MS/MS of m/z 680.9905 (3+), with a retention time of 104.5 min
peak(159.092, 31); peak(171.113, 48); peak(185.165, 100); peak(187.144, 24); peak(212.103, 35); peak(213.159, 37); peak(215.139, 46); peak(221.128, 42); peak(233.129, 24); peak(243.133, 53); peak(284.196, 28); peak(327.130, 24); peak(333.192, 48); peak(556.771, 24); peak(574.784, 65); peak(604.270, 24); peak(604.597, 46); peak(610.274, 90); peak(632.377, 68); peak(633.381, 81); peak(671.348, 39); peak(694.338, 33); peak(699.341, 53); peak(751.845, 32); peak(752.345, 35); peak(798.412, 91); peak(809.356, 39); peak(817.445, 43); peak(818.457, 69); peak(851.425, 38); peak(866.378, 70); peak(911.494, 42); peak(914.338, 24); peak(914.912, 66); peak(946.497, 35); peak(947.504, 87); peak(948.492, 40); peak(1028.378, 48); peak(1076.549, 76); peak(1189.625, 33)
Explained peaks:
m/z 333.19: y2
m/z 817.45: y6
m/z 694.34: y12(2+)
m/z 751.85: y13(2+)
m/z 809.36: y14(2+)
m/z 866.38: y15(2+)
m/z 914.91: y16(2+)
m/z 610.27: y16(3+)
m/z 213.16: b2
m/z 185.17: a2
m/z 327.13: int(PND)
m/z 159.09: imm(W)
m/z 752.35: y13(2+)+i
Top candidate: VLPNDN[+0.9840]GSGMHTHFSIWK (prob. 85%)
Modifications: deamidation on N6
Precursor mass error: -1.3 ppm
Explained intensity: 34%
Bonds covered: 7 of 17
Protein: Glutamine synthetase (glnA, O66514)
Organism: Aquifex aeolicus
Precursor neutral mass: 2039.950 Da

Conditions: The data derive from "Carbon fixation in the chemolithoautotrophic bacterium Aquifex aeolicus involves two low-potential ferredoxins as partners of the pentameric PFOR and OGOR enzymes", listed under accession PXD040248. The sample comes from Aquifex aeolicus. Experimental condition: strain: VF5; material: cells; medium: SME mineral medium with thiosulfate under H2/CO2; time: late exponential phase; extract: total protein extract (5% SDS), S-Trap digestion. Cleaved with trypsin. Instrument = Q Exactive; fragmentation = HCD.